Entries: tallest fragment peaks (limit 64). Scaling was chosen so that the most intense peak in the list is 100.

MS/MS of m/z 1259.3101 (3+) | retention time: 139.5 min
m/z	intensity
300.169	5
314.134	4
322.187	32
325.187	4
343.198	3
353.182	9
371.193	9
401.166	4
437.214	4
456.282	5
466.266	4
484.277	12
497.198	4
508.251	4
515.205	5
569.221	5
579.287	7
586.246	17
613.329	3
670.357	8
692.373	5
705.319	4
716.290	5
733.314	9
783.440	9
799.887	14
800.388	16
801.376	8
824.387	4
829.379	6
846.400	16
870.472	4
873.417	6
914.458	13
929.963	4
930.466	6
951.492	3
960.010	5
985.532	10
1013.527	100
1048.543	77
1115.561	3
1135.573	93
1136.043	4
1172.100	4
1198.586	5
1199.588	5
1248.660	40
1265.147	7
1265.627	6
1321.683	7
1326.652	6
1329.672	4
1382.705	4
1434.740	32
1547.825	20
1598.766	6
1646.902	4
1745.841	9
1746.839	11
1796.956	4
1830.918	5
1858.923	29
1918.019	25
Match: TEAVREDLVPSESNAFLPSSVLWLSPSTALAADFR, 99%
PTMs: none
Formula: C169H263N43O55
Theoretical neutral mass: 3774.9105 Da
Precursor mass error: -0.5 ppm
Bond coverage: 19 of 34
Source protein: Sperm-associated antigen 5 (SPAG5, Q96R06)
Location: 225-259
Species: Homo sapiens
Observed mass: 3774.908 Da
Stretches of unproven order: T1-D7, P10-E12, S13-A15, P18-S20, S27-A29, F34-R35
Assigned peaks:
- LW internal, 300.17
- PSE internal, 314.13
- y2, 322.19
- PSSV internal, 371.19
- PSES internal, 401.17
- y3, 437.21
- PSSVL internal, 484.28
- y4, 508.25
- y5, 579.29
- PSESNA internal, 586.25
- PSSVLW internal, 670.36
- y6, 692.37
- b15++, 799.89
- b15++ iso1, 800.39
- b7, 801.38
- b16++, 873.42
- b8, 914.46
- b17++, 929.96
- b17++ iso1, 930.47
- y9, 951.49
- a9, 985.53
- b9, 1013.53
- y10, 1048.54
- y11, 1135.57
- y12, 1248.66
- b12, 1326.65
- y13, 1434.74
- y14, 1547.83
- b15, 1598.77
- y15, 1646.90
- b16, 1745.84
- b16 iso1, 1746.84
- a17, 1830.92
- b17, 1858.92
- y18, 1918.02

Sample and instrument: Species listed for the study: Homo sapiens and Mus musculus. The proteins underwent trypsin digestion. Acquired on Q Exactive.